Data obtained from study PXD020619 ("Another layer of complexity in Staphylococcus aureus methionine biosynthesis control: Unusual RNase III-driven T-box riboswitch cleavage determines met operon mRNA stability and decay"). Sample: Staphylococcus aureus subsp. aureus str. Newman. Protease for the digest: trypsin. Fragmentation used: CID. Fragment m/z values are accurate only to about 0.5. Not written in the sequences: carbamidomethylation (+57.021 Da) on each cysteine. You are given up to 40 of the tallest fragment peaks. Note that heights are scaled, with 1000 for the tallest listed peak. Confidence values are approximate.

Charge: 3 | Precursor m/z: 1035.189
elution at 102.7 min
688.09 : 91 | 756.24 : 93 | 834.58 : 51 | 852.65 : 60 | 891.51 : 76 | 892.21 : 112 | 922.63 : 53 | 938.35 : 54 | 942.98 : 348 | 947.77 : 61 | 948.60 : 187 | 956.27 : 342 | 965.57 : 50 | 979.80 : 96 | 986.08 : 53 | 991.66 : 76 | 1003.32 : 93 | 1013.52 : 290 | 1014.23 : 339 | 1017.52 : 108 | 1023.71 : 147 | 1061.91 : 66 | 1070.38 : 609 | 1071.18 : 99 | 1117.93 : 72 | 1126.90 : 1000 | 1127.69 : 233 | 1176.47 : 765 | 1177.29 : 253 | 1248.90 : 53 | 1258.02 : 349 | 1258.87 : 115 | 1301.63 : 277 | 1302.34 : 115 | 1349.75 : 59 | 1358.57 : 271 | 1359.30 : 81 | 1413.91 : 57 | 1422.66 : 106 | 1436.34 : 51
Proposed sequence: MEQNSYVIIDETGIHARPATMLVQTASK
Confidence: 99%
PTMs: none; Molecular formula: C133H219N37O44S2; Calculated mass: 3102.5478 Da; Backbone bonds with an ion: 13 of 27
Interpreted peaks: y14++ 756.24, y17++ 891.51, y18++ 956.27, y19++ 1013.52, y20++ 1070.38, y21++ 1126.90, y22++ 1176.47, y23++ 1258.02, y24++ 1301.63, y25++ 1358.57, y26++ 1422.66, y27+++ 991.66, b8 965.57, b17++ 979.80, y23-H2O++ 1248.90, y26+++ or b8-NH3 948.60